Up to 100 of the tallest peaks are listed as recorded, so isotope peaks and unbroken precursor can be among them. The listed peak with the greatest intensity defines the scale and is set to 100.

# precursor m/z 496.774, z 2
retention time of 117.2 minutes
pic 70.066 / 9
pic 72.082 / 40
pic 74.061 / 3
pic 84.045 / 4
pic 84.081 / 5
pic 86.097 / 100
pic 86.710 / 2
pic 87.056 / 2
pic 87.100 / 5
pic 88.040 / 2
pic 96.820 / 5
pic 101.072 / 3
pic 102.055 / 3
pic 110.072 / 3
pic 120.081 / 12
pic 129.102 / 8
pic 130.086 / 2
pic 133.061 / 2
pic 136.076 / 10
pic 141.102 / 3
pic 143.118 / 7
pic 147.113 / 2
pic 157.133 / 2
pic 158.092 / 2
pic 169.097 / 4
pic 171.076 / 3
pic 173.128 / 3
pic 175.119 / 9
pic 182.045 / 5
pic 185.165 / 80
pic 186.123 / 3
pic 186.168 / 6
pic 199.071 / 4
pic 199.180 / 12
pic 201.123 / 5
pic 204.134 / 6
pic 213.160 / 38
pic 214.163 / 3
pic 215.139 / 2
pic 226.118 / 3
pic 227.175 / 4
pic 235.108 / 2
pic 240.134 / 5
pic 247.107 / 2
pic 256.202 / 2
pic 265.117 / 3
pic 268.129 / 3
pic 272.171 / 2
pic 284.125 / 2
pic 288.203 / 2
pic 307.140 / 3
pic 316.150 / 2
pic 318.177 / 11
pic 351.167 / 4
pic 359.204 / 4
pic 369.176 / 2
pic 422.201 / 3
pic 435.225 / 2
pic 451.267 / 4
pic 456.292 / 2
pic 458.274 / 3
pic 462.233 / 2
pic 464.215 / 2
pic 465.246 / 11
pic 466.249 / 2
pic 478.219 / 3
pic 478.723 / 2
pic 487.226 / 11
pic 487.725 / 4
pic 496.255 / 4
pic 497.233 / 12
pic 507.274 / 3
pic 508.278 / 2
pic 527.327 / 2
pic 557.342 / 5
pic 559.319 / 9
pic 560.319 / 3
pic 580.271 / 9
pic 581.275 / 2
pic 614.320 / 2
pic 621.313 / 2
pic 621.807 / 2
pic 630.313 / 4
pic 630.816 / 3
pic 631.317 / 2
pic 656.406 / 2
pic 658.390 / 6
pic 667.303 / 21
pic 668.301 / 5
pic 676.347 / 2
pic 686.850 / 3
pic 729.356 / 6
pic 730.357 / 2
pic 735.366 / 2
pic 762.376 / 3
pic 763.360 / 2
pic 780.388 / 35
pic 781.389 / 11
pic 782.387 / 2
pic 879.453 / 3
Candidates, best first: no reliable match

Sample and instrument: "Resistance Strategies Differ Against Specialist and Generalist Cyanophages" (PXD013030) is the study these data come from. Sample conditions: organism: Synechococcus; treatment: uninfected. Peptides were produced with trypsin as the protease. Run on Q Exactive, fragmented with HCD.